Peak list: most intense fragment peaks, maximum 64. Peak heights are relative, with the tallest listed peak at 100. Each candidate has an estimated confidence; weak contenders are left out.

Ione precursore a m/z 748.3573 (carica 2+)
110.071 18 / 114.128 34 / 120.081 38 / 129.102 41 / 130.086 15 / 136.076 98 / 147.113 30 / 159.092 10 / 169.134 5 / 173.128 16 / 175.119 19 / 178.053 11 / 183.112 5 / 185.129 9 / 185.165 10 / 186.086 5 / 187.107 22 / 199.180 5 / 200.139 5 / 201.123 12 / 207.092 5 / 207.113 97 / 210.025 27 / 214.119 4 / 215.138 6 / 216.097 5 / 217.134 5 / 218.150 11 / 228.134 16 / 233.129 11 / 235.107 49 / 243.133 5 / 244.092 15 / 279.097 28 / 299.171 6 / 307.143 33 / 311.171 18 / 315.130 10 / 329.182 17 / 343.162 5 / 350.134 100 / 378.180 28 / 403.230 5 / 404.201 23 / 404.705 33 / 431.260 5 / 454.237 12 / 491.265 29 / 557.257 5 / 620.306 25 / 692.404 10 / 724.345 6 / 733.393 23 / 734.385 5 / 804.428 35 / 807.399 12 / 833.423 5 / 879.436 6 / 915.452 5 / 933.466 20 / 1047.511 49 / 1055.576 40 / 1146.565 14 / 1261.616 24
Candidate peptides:
1. AYDVNEALELAC(cam)K (prob. 99%)
Modified residues: carbamidomethylation on C12
Calculated mass: 1494.7024 Da
Error: -1.6 ppm
Share of listed intensity explained: 61%
Neutral mass: 1494.700 Da
Order not fixed by the main ion series: A1-Y2
Ions assigned:
110.071 18 none / 114.128 34 none / 120.081 38 none / 129.102 41 y1-H2O / 130.086 15 y1-NH3 / 136.076 98 imm(Y) / 147.113 30 y1 / 159.092 10 none / 169.134 5 none / 173.128 16 none / 175.119 19 none / 178.053 11 none / 183.112 5 none / 185.129 9 int(AL) / 185.165 10 none / 186.086 5 none / 187.107 22 none / 199.180 5 none / 200.139 5 none / 201.123 12 none / 207.092 5 none / 207.113 97 a2 / 210.025 27 none / 214.119 4 int(VN) / 215.138 6 int(LE-CO) / 216.097 5 int(NE-CO) / 217.134 5 none / 218.150 11 none / 228.134 16 none / 233.129 11 none / 235.107 49 b2 / 243.133 5 int(LE) / 244.092 15 int(NE) / 279.097 28 int(YD) / 299.171 6 none / 307.143 33 y2 / 311.171 18 none / 315.130 10 int(NEA) / 329.182 17 none / 343.162 5 int(VNE) / 350.134 100 b3 / 378.180 28 y3 / 403.230 5 none / 404.201 23 none / 404.705 33 none / 431.260 5 none / 454.237 12 none / 491.265 29 y4 / 557.257 5 none / 620.306 25 y5 / 692.404 10 none / 724.345 6 none / 733.393 23 y6 / 734.385 5 none / 804.428 35 y7 / 807.399 12 none / 833.423 5 none / 879.436 6 none / 915.452 5 y8-H2O / 933.466 20 y8 / 1047.511 49 y9 / 1055.576 40 none / 1146.565 14 none / 1261.616 24 y11

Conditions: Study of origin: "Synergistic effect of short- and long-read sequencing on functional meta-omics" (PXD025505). Conditions of this sample: organism: human gut metagenome; material: feces; clinical group: healthy; extract: protein fraction from sequential DNA/RNA/protein extraction, in-gel tryptic digest. The protein sample was treated with trypsin for digestion. Instrument: Q Exactive HF.